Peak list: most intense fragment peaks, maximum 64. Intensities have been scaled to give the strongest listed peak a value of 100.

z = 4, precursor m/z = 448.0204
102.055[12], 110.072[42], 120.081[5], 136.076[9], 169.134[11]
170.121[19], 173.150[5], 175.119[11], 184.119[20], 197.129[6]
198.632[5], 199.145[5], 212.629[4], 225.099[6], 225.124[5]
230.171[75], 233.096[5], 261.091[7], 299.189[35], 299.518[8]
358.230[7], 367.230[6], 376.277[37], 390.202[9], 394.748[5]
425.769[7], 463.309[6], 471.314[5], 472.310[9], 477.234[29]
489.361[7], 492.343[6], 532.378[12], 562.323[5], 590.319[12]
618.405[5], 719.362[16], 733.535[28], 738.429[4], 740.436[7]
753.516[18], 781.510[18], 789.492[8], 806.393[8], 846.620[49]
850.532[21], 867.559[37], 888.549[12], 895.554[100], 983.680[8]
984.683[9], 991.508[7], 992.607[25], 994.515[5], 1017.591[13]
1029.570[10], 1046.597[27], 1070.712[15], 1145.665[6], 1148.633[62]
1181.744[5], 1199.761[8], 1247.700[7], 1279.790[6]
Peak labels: 102.055 [immonium E], 110.072 [immonium H], 230.171 [whole tag], 376.277 [y1], 390.202 [b1], 477.234 [b2], 492.343 [y4^2+], 562.323 [a3], 590.319 [b3], 719.362 [b4], 733.535 [y2], 806.393 [b5], 846.620 [y3], 983.680 [y4], 984.683 [y4 isotope], 1070.712 [y5], 1181.744 [y6-18], 1199.761 [y6]
Match: [+229.1629]-C[+57.0215]SLESHLK[+229.1629]K[+229.1629] (almost certain)
Intensity explained: 37%; Bonds covered: 8 of 8; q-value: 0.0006; Order not fixed by the main ion series: none

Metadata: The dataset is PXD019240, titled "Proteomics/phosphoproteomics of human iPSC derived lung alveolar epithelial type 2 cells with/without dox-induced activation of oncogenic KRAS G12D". The specimen is from Homo sapiens. Experimental condition: strain: iPSC line with NKX2-1 GFP and SFTPC tdTomato reporters; material: iPSC-derived alveolar epithelial type 2 cells; genotype: doxycycline-inducible KRAS G12D in AAVS1; extract: whole proteome; tmt mix: doxycycline vs vehicle. Enzymatic digestion was performed using trypsin. Tandem mass spectra were obtained on Q Exactive HF-X. Fragment peaks have been charge-reduced to 1+ wherever their charge could be determined.